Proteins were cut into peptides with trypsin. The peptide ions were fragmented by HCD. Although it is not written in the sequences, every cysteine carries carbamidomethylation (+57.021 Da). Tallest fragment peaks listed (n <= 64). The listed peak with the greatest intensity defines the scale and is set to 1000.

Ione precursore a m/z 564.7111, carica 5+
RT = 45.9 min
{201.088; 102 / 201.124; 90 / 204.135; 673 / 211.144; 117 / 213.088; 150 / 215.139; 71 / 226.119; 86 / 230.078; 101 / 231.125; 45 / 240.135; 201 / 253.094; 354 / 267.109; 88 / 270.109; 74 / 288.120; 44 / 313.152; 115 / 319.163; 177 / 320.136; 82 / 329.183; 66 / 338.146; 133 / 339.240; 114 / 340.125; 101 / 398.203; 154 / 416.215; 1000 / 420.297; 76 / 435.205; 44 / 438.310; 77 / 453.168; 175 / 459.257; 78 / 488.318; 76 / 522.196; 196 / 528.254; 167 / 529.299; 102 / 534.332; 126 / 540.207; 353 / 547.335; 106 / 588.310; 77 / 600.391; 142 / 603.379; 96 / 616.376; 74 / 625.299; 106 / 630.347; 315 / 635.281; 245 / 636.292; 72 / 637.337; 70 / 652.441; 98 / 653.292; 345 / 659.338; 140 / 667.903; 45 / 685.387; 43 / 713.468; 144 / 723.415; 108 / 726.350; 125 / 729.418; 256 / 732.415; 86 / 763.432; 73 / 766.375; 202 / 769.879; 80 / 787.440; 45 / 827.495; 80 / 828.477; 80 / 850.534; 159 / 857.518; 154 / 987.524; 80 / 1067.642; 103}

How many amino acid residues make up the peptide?
A total of 26 residues.

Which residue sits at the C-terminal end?
K = lysine.

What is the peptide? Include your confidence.
AEHDSILAEKAEKDSKPIKVTLPDGK
Confidence in the match: 99%

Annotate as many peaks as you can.
204.14: y2, 319.16: y3, 416.22: y4, 529.30: y5, 630.35: y6, 729.42: y7, 857.52: y8, 1067.64: y10, 534.33: y10^2, 685.39: y19^3, 201.09: b2, 338.15: b3, 540.21: b5, 653.29: b6, 766.38: b7, 398.20: y4-H2O, 320.14: b3-H2O, 522.20: b5-H2O, 635.28: b6-H2O, 625.30: a6, 201.12: internal SI, 211.14: internal PI, 213.09: internal PD, 215.14: internal TL, 253.09: internal HD, 267.11: internal EH, 270.11: internal PDG, 329.18: internal AEK, 339.24: internal KPI, 340.13: internal HDS, 438.31: internal PIKV, 459.26: internal KDSK, 652.44: internal PIKVTL

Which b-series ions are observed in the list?
b2, b3, b5, b6 and b7.

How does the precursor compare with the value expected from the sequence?
Using the theoretical m/z of 564.7088, one obtains an error of +4.1 ppm.

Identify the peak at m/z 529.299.
The peak at m/z 529.299 is assigned to y5, which represents the last 5 residues (LPDGK), charge 1+.

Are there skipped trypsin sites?
The count is 3, after K10, K13 and K19.